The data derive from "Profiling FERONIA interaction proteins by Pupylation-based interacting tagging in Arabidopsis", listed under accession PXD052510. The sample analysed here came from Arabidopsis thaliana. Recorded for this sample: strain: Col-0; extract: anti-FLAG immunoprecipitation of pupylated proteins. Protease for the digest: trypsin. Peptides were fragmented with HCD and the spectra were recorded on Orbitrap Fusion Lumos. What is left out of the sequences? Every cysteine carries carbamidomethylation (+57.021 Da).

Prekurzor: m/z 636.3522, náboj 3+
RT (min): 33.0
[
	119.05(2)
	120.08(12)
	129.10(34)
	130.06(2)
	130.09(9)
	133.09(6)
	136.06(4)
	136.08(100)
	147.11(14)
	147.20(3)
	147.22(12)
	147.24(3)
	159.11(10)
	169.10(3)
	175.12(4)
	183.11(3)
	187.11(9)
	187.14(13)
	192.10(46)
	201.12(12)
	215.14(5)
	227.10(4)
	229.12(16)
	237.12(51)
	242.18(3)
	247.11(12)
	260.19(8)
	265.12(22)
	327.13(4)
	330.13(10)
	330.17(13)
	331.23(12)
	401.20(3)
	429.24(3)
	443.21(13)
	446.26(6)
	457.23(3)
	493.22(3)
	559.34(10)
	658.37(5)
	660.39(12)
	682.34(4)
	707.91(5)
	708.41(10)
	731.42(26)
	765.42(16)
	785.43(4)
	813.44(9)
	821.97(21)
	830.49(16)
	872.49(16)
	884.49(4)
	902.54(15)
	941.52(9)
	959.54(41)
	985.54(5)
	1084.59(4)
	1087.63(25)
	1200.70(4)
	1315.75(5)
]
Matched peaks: {"147.11": "y1 +K", "260.19": "y2 +L", "331.23": "y3 +A", "446.26": "y4 +D", "559.34": "y5 +L", "660.39": "y6 +T", "731.42": "y7 +A", "830.49": "y8 +V", "959.54": "y9 +E", "1087.63": "y10 +K", "1200.70": "y11 +L", "1315.75": "y12 +D", "658.37": "y12++", "707.91": "y13++ +V", "765.42": "y14++ +D", "821.97": "y15++ +L", "872.49": "y16++ +T", "265.12": "b2 +YT", "493.22": "b4 +LD", "129.10": "y1-H2O", "130.09": "y1-NH3", "242.18": "y2-H2O", "429.24": "y4-NH3", "941.52": "y9-H2O", "813.44": "y15-NH3++", "247.11": "b2-H2O", "237.12": "a2", "187.14": "int. TL-CO", "201.12": "int. LD-CO", "215.14": "int. TL", "229.12": "int. LD", "330.13": "int. DVD", "330.17": "int. TLD", "401.20": "int. EVAT", "443.21": "int. LDVD", "136.08": "imm. Y"}
Candidate peptides:
  YTLDVDLKEVATLDALK (confidence 99%)
Formula: C86H143N19O29; Theoretical neutral mass: 1906.0299 Da; Explained intensity: 77%; Bond coverage: 16 of 16; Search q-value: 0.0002; Protein's organism: Arabidopsis thaliana; Residues the ladder does not order: none